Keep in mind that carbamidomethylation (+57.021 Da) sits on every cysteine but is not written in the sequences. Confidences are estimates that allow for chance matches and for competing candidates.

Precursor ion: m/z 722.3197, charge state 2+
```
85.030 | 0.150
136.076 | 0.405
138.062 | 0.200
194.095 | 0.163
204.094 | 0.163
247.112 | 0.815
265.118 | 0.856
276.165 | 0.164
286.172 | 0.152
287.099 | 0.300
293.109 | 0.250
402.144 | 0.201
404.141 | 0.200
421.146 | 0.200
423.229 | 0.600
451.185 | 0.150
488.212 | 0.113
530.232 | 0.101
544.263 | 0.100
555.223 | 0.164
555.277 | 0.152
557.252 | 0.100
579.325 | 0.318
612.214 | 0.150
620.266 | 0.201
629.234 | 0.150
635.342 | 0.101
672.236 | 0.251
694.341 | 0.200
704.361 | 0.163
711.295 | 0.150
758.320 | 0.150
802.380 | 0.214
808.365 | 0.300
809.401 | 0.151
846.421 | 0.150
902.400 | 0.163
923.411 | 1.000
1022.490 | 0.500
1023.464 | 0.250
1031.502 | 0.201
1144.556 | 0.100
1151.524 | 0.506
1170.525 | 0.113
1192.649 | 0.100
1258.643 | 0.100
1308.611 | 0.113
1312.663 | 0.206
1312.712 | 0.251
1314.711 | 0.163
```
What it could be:
  EYEVDNDGVFEK (prob. 99%)
Elemental formula: C63H90N14O25
Theoretical neutral mass: 1442.6202 Da
Error: +3.2 ppm
From protein: Cell cycle progression protein 1 (CCPG1, Q9ULG6)
Species: Homo sapiens
Measured neutral mass: 1442.625 Da
Residues whose order the peaks leave open: E1-Y2, D5-N6, G8-V9, F10-K12
Matched peaks: 136.076 = immonium Y, 265.118 = a2, 287.099 = int(NDG), 293.109 = b2, 404.141 = b3-H2O, 423.229 = y3, 579.325 = y5, 694.341 = y6, 923.411 = y8, 1022.490 = y9, 1151.524 = y10

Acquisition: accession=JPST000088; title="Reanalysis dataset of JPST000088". Source organism: Homo sapiens. Proteolysis: trypsin. Mass spectrometer used: TripleTOF 5600.